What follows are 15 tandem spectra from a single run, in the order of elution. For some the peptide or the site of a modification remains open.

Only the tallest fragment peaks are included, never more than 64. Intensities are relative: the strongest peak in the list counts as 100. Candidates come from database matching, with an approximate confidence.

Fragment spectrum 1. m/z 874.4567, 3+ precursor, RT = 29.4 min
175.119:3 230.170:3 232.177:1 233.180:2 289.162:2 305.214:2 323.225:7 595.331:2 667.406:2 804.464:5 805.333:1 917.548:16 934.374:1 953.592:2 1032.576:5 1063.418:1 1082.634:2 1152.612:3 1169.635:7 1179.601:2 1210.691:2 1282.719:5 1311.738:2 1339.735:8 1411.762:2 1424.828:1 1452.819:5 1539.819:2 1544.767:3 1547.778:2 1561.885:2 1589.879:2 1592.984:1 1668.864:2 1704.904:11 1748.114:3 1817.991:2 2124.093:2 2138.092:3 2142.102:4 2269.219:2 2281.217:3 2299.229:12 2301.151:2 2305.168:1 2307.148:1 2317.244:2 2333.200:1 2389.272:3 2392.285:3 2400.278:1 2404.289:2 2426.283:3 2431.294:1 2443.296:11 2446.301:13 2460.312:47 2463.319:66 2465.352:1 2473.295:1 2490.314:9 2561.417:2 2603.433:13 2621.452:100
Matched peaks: y1 (175.119); y2 (289.162); y6 (805.333); y7 (934.374); y8 (1063.418); b11 (2333.200); whole tag (305.214)
Possible identities: {"[TMTpro]-MK[TMTpro]K[TMTpro]EEEEEEEENR": 0.90}
Modifications: a TMTpro tag on the N-terminus, a TMTpro tag on K2 and a TMTpro tag on K3
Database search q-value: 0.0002
Measured neutral mass: 2620.348 Da

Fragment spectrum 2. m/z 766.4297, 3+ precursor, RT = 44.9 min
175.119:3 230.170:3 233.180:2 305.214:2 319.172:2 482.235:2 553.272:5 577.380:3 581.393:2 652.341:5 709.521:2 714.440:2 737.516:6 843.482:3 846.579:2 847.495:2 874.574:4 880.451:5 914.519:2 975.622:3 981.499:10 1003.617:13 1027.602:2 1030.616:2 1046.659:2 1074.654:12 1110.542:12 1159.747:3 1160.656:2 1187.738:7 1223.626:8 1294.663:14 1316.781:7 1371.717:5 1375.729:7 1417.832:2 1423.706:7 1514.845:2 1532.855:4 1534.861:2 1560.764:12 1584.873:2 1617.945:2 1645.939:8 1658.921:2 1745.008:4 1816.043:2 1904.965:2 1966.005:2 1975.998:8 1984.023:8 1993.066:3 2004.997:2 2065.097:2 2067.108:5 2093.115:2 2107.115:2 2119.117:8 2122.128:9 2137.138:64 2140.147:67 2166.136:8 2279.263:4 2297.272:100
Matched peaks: y1 (175.119); y3 (319.172); y4 (482.235); y5 (553.272); y6 (652.341); y8 (880.451); y9 (981.499); y10 (1110.542); y11 (1223.626); y12 (1294.663); y13 (1423.706); y14 (1560.764); b1 (737.516); b2 (874.574); b3 (1003.617); b4 (1074.654); b5 (1187.738); b6 (1316.781); b7 (1417.832); b8 (1532.855); b9 (1645.939); b10 (1745.008); b11 (1816.043); b8-H2O (1514.845); a1 (709.521); a2 (846.579); a3 (975.622); a4 (1046.659); a5 (1159.747); a9 (1617.945); parent (2297.272); whole tag (305.214)
Possible identities: {"[TMTpro]-K[TMTpro]HEAIETDIVAYSGR": 0.99}
Modifications: a TMTpro tag on the N-terminus and a TMTpro tag on K1
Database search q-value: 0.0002
Measured neutral mass: 2296.267 Da

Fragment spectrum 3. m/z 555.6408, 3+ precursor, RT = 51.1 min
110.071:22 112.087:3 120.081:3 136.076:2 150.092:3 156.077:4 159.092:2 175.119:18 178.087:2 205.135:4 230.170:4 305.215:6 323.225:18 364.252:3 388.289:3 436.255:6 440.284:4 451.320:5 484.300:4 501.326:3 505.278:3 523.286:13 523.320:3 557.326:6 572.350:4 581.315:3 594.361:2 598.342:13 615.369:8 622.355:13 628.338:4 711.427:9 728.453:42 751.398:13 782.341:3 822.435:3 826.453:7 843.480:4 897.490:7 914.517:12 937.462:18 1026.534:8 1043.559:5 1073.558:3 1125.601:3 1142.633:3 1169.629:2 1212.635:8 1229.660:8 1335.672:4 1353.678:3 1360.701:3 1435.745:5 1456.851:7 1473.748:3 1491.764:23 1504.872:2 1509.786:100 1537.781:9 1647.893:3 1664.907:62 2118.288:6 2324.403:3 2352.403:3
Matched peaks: y1 (175.119); y4 (501.326); y5 (615.369); y6 (728.453); y7 (843.480); y8 (914.517); y9 (1043.559); y10 (1142.633); y11 (1229.660); b1 (436.255); b2 (523.286); b3 (622.355); b4 (751.398); b5 (822.435); b6 (937.462); y4-NH3 (484.300); y5-NH3 (598.342); y6-NH3 (711.427); y7-NH3 (826.453); y8-NH3 (897.490); y9-NH3 (1026.534); y10-NH3 (1125.601); y11-NH3 (1212.635); b2-H2O (505.278); a3 (594.361); parent (1664.907); R-NH3 immonium (112.087); whole tag (305.215)
Possible identities: {"[TMTpro]-MSVEADINGLRR": 0.99}
Modifications: a TMTpro tag on the N-terminus
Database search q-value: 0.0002
Measured neutral mass: 1663.901 Da

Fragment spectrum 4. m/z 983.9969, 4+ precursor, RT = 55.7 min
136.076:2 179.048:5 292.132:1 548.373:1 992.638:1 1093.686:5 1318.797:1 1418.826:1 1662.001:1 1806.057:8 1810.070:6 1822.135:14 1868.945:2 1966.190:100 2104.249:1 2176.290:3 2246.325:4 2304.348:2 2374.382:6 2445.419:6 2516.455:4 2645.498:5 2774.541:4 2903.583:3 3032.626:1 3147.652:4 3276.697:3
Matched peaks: y1 (179.048); y2 (292.132); b4 (992.638); b5 (1093.686); b7 (1318.797); b9 (1822.135); b13 (2176.290); b15 (2304.348); b29-H2O^2 (1868.945); Y immonium (136.076)
Possible identities: {"[TMTpro]-K[TMTpro]SPATPQAK[TMTpro]PEGAAGAAAEEEEDEYSGGLC[Carbamidomethyl]": 0.90}
Modifications: a TMTpro tag on the N-terminus, a TMTpro tag on K1, a TMTpro tag on K9 and carbamidomethylation on C30
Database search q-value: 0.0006
Measured neutral mass: 3931.958 Da

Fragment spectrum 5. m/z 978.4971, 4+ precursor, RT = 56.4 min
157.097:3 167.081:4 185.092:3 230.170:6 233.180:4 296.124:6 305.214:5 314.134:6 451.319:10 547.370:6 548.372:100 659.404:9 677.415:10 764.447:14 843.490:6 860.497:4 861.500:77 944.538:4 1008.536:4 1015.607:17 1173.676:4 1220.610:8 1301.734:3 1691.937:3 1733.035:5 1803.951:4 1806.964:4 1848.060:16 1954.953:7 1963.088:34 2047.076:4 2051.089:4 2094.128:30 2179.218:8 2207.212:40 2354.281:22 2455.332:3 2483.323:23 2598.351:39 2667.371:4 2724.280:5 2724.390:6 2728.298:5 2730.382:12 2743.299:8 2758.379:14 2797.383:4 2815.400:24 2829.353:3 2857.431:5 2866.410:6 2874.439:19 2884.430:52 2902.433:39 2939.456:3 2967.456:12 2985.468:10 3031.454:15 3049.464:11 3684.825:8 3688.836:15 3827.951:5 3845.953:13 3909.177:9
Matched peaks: y1 (451.319); y2 (548.372); y3 (677.415); y4 (764.447); y5 (861.500); y6 (1008.536); b3 (1015.607); b5 (1173.676); b6 (1301.734); y3-H2O (659.404); y5-H2O (843.490); y6-CH4SO (944.538); internal PSE-H2O (296.124); internal PSE (314.134); whole tag (305.214)
Possible identities: {"[TMTpro]-YK[TMTpro]DSAQK[TMTpro]DDMIFEDC[Carbamidomethyl]GSM[Oxidation]PSEPK[TMTpro]": 0.75, "[TMTpro]-YK[TMTpro]DSAQK[TMTpro]DDM[Oxidation]IFEDC[Carbamidomethyl]GSMPSEPK[TMTpro]": 0.10}
Measured neutral mass: 3909.959 Da

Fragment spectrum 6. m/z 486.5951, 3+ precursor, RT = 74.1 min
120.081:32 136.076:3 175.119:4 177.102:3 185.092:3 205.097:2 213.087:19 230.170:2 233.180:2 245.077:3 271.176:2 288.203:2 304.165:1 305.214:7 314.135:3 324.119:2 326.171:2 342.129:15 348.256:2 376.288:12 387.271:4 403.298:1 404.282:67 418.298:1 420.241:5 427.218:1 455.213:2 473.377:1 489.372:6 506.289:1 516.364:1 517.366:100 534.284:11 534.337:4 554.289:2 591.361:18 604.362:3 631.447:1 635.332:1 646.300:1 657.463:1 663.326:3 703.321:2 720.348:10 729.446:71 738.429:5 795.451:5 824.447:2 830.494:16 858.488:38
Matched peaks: y1 (175.119); y2 (288.203); y3 (387.271); y4 (534.337); y5 (591.361); y6 (738.429); y7 (795.451); b1 (420.241); b2 (534.284); b3 (663.326); b4 (720.348); y2-NH3 (271.176); b3-NH3 (646.300); b4-NH3 (703.321); a2 (506.289); a3 (635.332); internal GFV (304.165); F immonium (120.081); whole tag (305.214)
Possible identities: {"[TMTpro]-DNEGFGFVLR": 0.99}
Modifications: a TMTpro tag on the N-terminus
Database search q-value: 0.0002
Measured neutral mass: 1456.763 Da

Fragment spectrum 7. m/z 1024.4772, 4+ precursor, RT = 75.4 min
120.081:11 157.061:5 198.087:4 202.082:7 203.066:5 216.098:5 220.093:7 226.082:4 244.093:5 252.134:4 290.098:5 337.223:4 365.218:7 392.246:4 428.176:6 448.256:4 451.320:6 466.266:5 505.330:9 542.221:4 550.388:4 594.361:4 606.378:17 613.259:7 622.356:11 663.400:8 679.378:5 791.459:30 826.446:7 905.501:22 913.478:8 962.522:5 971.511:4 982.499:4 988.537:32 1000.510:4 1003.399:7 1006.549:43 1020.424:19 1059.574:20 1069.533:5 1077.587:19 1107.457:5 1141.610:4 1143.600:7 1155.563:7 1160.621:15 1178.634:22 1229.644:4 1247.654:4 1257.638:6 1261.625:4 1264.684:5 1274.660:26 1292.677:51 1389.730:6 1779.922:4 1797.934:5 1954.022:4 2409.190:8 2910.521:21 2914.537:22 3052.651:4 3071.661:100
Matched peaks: y2 (220.093); y10 (1020.424); y11 (1107.457); b1 (392.246); b2 (505.330); b3 (606.378); b4 (663.400); b5 (791.459); b6 (905.501); b7 (1006.549); b8 (1077.587); b9 (1178.634); b10 (1292.677); b11 (1389.730); y2-H2O (202.082); y2-NH3 (203.066); y3-NH3 (290.098); y10-NH3 (1003.399); b7-H2O (988.537); b8-H2O (1059.574); b9-H2O (1160.621); b10-H2O (1274.660); b16-NH3 (1797.934); b18-NH3 (1954.022); a10 (1264.684); internal NT-H2O (198.087); internal NT (216.098); internal NE-H2O (226.082); internal NE (244.093); internal PPG (252.134); internal PPGL (365.218); internal PSNE (428.176); internal PPGLT (466.266); internal PSNEN (542.221); internal PSNENA (613.259); F immonium (120.081)
Possible identities: {"[TMTpro]-SLTGQNTATNPPGLTGVGFSSSSSSSSSSSPSNENATSNS": 0.90}
Modifications: a TMTpro tag on the N-terminus
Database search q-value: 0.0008
Measured neutral mass: 4093.880 Da

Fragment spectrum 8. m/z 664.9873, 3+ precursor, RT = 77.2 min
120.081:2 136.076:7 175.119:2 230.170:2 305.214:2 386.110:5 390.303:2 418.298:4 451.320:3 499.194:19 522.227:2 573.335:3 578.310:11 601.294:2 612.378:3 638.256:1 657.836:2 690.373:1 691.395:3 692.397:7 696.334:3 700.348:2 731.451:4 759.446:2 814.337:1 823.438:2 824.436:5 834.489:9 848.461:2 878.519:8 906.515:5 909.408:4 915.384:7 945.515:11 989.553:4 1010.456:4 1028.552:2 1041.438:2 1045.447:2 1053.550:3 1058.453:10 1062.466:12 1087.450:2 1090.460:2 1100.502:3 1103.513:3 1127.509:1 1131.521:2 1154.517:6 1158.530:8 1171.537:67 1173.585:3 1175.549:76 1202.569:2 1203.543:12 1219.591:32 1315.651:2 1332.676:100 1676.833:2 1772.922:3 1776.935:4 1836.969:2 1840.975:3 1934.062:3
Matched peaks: y1 (175.119); y9 (1171.537); b3 (578.310); b4 (691.395); Y immonium (136.076); whole tag (305.214)
Possible identities: {"[TMTpro]-GTDIMYTGTLDC[Carbamidomethyl]WR": 0.90}
Modifications: a TMTpro tag on the N-terminus and carbamidomethylation on C12
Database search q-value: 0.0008
Measured neutral mass: 1991.940 Da

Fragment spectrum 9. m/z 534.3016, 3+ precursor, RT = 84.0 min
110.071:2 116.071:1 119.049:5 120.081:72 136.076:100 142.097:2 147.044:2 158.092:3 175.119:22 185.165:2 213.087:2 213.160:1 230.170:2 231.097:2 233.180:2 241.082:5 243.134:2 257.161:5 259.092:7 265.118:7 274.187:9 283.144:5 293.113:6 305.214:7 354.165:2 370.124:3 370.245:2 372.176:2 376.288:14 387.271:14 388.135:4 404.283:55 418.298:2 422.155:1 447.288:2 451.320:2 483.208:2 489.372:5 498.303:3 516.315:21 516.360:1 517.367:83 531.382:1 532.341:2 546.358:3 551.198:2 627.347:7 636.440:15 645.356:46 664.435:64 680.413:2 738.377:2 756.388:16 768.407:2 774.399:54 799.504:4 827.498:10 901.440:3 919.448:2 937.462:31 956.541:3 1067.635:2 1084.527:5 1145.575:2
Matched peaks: y1 (175.119); y2 (274.187); y3 (387.271); y4 (516.315); y5 (645.356); y6 (774.399); y7 (937.462); y8 (1084.527); b1 (404.283); b2 (517.367); b3 (664.435); b4 (827.498); b5 (956.541); y1-NH3 (158.092); y2-NH3 (257.161); y3-NH3 (370.245); y4-H2O (498.303); y5-H2O (627.347); y6-H2O (756.388); y7-H2O (919.448); a1 (376.288); a2 (489.372); a3 (636.440); a4 (799.504); internal LV-CO (185.165); internal LV (213.160); internal EE-CO (231.097); internal EE-H2O (241.082); internal EL (243.134); internal EE (259.092); internal YE-CO (265.118); internal YE (293.113); internal EEL-H2O (354.165); internal EEE-H2O (370.124); internal EEL (372.176); internal EEE (388.135); internal YEE (422.155); internal YEEE (551.198); F immonium (120.081); Y immonium (136.076); whole tag (305.214)
Possible identities: {"[TMTpro]-VLFYEEELVR": 0.99}
Modifications: a TMTpro tag on the N-terminus
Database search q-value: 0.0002
Measured neutral mass: 1599.883 Da

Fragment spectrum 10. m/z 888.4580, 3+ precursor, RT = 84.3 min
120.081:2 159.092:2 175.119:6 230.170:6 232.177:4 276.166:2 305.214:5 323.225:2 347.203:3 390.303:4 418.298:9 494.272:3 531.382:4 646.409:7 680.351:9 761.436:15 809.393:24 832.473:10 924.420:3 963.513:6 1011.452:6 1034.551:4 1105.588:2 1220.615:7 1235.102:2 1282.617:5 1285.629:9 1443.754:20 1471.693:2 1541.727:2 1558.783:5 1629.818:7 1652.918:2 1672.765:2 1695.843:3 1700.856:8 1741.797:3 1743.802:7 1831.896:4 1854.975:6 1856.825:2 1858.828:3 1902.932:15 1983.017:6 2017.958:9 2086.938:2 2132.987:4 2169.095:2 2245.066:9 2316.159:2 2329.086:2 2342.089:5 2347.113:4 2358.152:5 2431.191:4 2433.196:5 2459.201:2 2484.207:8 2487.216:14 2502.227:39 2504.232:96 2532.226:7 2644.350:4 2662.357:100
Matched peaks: y1 (175.119); y2 (276.166); y3 (347.203); y4 (494.272); y5 (680.351); y6 (809.393); y7 (924.420); y8 (1011.452); y9 (1443.754); y10 (1558.783); y11 (1629.818); y12 (1700.856); y13 (1831.896); y14 (1902.932); y15 (2017.958); y16 (2132.987); b1 (418.298); b2 (531.382); b3 (646.409); b4 (761.436); b5 (832.473); b6 (963.513); b7 (1034.551); b8 (1105.588); b9 (1220.615); b10 (1652.918); b12 (1854.975); a1 (390.303); F immonium (120.081); W immonium (159.092); whole tag (305.214)
Possible identities: {"[TMTpro]-LLDDAMAADK[TMTpro]SDEWFATR": 0.99}
Modifications: a TMTpro tag on the N-terminus and a TMTpro tag on K10
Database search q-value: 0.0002
Measured neutral mass: 2662.352 Da

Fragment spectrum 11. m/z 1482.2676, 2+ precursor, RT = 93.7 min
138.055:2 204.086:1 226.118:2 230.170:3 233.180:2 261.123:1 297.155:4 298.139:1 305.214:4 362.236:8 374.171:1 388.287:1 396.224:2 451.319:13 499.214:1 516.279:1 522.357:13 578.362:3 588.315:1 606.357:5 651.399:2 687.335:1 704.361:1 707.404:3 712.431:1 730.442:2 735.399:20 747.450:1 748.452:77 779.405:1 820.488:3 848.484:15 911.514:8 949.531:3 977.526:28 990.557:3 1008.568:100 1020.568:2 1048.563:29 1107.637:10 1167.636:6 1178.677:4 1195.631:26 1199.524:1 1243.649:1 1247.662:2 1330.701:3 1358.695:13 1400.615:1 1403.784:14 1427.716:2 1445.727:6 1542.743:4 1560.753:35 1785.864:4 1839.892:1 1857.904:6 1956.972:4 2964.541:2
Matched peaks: y1 (451.319); y2 (522.357); y3 (651.399); y4 (748.452); y5 (911.514); y6 (1008.568); y7 (1107.637); y8 (1178.677); y10 (1403.784); b1 (362.236); b3 (606.357); b4 (735.399); b5 (848.484); b6 (977.526); b7 (1048.563); b8 (1195.631); b9 (1358.695); b10 (1445.727); b11 (1560.753); b13 (1785.864); y4-H2O (730.442); y6-H2O (990.557); b10-H2O (1427.716); b11-H2O (1542.743); a3 (578.362); a4 (707.404); a5 (820.488); a6 (949.531); a7 (1020.568); a8 (1167.636); a9 (1330.701); internal PQ (226.118); internal PY (261.123); internal PQA (297.155); internal PEA (298.139); internal PFE (374.171); internal PQAV (396.224); internal PFELEA (687.335); whole tag (305.214)
Possible identities: {"[TMTpro]-GPFELEAFYSDPQAVPYPEAK[TMTpro]": 0.99}
Modifications: a TMTpro tag on the N-terminus and a TMTpro tag on K21
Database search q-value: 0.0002
Measured neutral mass: 2962.521 Da

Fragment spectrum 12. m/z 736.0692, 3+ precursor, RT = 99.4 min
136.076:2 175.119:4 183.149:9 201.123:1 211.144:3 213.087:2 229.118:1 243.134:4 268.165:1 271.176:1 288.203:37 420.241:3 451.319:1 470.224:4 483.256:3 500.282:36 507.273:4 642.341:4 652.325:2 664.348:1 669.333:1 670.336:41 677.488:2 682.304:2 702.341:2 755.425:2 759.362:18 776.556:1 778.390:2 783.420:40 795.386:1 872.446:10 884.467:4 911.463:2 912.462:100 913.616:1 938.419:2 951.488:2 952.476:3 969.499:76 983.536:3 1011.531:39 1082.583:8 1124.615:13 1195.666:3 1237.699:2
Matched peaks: y1 (175.119); y2 (288.203); y4 (500.282); y6 (702.341); y7 (759.362); y8 (872.446); y9 (969.499); y10 (1082.583); y11 (1195.666); b1 (420.241); b2 (507.273); b3 (670.336); b4 (783.420); b5 (912.462); b6 (1011.531); b7 (1124.615); b8 (1237.699); y2-NH3 (271.176); y4-NH3 (483.256); y9-H2O (951.488); y9-NH3 (952.476); b3-H2O (652.325); a3 (642.341); a4 (755.425); a5 (884.467); a6 (983.536); internal LP-CO (183.149); internal EV-CO (201.123); internal LP (211.144); internal DP (213.087); internal EV (229.118); internal IE (243.134); internal PLG (268.165); internal PLGSD (470.224); Y immonium (136.076)
Possible identities: {"[TMTpro]-DSYIEVLLPLGSDPDLR": 0.99}
Modifications: a TMTpro tag on the N-terminus
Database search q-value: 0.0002
Measured neutral mass: 2205.186 Da

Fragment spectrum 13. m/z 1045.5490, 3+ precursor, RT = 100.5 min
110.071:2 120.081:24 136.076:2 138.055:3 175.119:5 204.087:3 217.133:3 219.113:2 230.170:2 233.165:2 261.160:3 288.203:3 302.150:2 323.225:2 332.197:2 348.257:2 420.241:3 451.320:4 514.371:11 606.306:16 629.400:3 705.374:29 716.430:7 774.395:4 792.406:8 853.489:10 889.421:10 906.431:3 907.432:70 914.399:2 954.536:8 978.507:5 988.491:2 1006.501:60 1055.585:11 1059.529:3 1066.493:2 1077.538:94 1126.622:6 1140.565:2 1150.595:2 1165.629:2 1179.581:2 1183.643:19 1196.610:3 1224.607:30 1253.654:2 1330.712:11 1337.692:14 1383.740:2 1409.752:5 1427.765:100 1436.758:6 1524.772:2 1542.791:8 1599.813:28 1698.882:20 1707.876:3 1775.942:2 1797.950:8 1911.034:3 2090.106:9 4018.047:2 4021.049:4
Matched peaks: y1 (175.119); y2 (288.203); y4 (514.371); y5 (629.400); y6 (716.430); y7 (853.489); y8 (954.536); y9 (1055.585); y10 (1126.622); y11 (1183.643); y12 (1330.712); y13 (1427.765); y14 (1542.791); y15 (1599.813); y16 (1698.882); y17 (1797.950); y18 (1911.034); b1 (420.241); b3 (606.306); b4 (705.374); b5 (792.406); b6 (907.432); b7 (1006.501); b8 (1077.538); b9 (1224.607); b10 (1337.692); b11 (1436.758); b14 (1707.876); y11-H2O (1165.629); y13-H2O (1409.752); y14-H2O (1524.772); b5-H2O (774.395); b6-H2O (889.421); b7-H2O (988.491); b8-H2O (1059.529); a7 (978.507); a9 (1196.610); internal AF (219.113); internal FL-CO (233.165); internal FL (261.160); internal PFG (302.150); internal AFL (332.197); H immonium (110.071); F immonium (120.081)
Possible identities: {"[TMTpro]-DADVSDVAFLVVGDPFGATTHSDLILR": 0.99}
Modifications: a TMTpro tag on the N-terminus
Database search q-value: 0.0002
Measured neutral mass: 3133.625 Da

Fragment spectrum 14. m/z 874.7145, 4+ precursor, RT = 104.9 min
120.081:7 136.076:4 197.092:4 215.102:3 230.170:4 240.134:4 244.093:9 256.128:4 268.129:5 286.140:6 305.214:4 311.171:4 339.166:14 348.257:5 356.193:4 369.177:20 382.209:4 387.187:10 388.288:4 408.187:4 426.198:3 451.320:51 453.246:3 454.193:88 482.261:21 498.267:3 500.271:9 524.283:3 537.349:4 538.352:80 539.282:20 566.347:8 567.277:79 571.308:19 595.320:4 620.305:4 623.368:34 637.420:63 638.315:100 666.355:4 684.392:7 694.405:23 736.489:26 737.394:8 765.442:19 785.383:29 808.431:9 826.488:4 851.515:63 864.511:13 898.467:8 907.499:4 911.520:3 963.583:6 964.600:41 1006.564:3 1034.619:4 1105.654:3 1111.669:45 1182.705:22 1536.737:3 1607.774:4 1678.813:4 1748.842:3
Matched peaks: y1 (451.320); y2 (566.347); y3 (623.368); y4 (694.405); y5 (765.442); y6 (864.511); y7 (963.583); y8 (1034.619); y9 (1105.654); b2 (215.102); b3 (286.140); b4 (387.187); b5 (500.271); b6 (571.308); b7 (684.392); b9 (911.520); b2-H2O (197.092); b3-H2O (268.129); b4-H2O (369.177); b5-H2O (482.261); internal PAA (240.134); internal AGD (244.093); internal PAAA (311.171); internal PAAAA (382.209); internal PAAAAA (453.246); whole tag (305.214)
Possible identities: {"[Acetyl]-ATATIALQVNGQQGGGSEPAAAAAAAAAAVVAAGDK[TMTpro]": 0.90}
Modifications: acetylation on the N-terminus and a TMTpro tag on K36
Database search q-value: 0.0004
Measured neutral mass: 3494.829 Da

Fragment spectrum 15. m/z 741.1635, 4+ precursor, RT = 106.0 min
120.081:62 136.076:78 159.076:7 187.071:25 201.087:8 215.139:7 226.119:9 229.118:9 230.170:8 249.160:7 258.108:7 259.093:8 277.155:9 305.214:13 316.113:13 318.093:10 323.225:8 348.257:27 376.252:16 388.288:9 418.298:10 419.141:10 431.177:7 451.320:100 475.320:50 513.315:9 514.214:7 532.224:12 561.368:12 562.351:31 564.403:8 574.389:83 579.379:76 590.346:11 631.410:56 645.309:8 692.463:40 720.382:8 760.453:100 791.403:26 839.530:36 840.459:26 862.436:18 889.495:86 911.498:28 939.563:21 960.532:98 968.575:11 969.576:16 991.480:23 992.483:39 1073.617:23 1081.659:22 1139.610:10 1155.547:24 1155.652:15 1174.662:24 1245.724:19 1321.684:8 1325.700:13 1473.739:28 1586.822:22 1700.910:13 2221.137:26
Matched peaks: y1 (451.320); y2 (579.379); y3 (692.463); y4 (839.530); y5 (968.575); y6 (1081.659); b1 (376.252); b2 (475.320); b3 (574.389); b4 (631.410); b5 (760.453); b6 (889.495); b7 (960.532); b8 (1073.617); b9 (1174.662); y2-H2O (561.368); y2-NH3 (562.351); b12-H2O (1473.739); b13-H2O (1586.822); a1 (348.257); internal GE-CO (159.076); internal GE (187.071); internal EA (201.087); internal LT (215.139); internal DL (229.118); internal LY-CO (249.160); internal EE (259.093); internal LY (277.155); internal GEE (316.113); internal SDD (318.093); internal TSDD (419.141); internal SDDL (431.177); F immonium (120.081); Y immonium (136.076); whole tag (305.214)
Possible identities: {"[TMTpro]-AVVGEEALTSDDLLYLEFLQK[TMTpro]": 0.99}
Modifications: a TMTpro tag on the N-terminus and a TMTpro tag on K21
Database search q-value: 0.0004
Measured neutral mass: 2960.625 Da

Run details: The sample originates from Rattus norvegicus. Sample details: material: hippocampus; time: aged (70 weeks old at start); tmt mix: ethanol gavage and water gavage rats; fraction: 24. Peptides were generated by digestion with trypsin. Tandem mass spectra were obtained on Q Exactive HF.